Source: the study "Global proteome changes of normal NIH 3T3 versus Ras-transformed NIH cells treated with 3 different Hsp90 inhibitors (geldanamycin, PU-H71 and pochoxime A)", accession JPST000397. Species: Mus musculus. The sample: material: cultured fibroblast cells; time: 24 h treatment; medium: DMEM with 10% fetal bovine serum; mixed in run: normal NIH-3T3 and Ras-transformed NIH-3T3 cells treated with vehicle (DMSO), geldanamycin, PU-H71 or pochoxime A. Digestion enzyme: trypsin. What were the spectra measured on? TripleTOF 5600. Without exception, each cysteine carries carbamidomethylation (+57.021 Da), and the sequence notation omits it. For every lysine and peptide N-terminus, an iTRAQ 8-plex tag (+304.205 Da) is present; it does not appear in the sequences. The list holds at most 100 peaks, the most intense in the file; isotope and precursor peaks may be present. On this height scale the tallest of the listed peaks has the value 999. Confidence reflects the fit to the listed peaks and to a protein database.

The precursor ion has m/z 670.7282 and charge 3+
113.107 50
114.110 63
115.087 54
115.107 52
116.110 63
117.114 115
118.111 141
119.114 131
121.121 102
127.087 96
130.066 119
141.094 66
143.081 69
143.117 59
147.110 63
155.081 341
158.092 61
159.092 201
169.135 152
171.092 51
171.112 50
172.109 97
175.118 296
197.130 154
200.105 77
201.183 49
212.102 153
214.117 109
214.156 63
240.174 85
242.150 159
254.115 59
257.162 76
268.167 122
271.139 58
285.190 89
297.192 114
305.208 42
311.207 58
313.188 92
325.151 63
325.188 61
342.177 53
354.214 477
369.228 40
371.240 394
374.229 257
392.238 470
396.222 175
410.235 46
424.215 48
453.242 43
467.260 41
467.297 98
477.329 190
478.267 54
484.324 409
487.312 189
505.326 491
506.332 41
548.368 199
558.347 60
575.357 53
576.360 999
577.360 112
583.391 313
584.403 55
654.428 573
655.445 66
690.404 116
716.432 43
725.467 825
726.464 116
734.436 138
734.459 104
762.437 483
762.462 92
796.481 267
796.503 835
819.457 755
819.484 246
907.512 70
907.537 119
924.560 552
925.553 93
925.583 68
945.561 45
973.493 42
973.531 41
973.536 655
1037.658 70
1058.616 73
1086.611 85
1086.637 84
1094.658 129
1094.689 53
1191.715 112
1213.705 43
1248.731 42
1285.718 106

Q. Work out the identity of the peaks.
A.
175.12: y1
371.24: y3
484.32: y4
583.39: y5
654.43: y6
725.47: y7
796.50: y8
924.56: y9
1037.66: y10
1094.66: y11
1191.72: y12
1248.73: y13
392.24: b1
505.33: b2
576.36: b3
762.44: b4
819.46: b5
973.54: b7
1086.64: b8
1285.72: b10
158.09: y1-NH3
257.16: y2-NH3
354.21: y3-NH3
467.30: y4-NH3
907.54: y9-NH3
487.31: b2-H2O
558.35: b3-H2O
477.33: a2
548.37: a3
115.09: internal AA-CO
127.09: internal GP-CO
143.08: internal AA
143.12: internal GL-CO
155.08: internal GP
169.14: internal PV-CO
171.11: internal GL
197.13: internal PV
212.10: internal GPG
214.12: internal AAA
214.16: internal LQ-CO
242.15: internal LQ
268.17: internal PGL
271.14: internal QAA
313.19: internal LQA
325.19: internal GPGL
342.18: internal QAAA
396.22: internal PGLQ
467.26: internal PGLQA
159.09: immonium W
113.11: reporter ion
114.11: reporter ion
115.11: reporter ion
116.11: reporter ion
117.11: reporter ion
118.11: reporter ion
119.11: reporter ion
121.12: reporter ion
506.33: b2 13C
577.36: b3 13C
726.46: y7 13C

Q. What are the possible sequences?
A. SLAWGPGLQAAAVLPVR (0.99)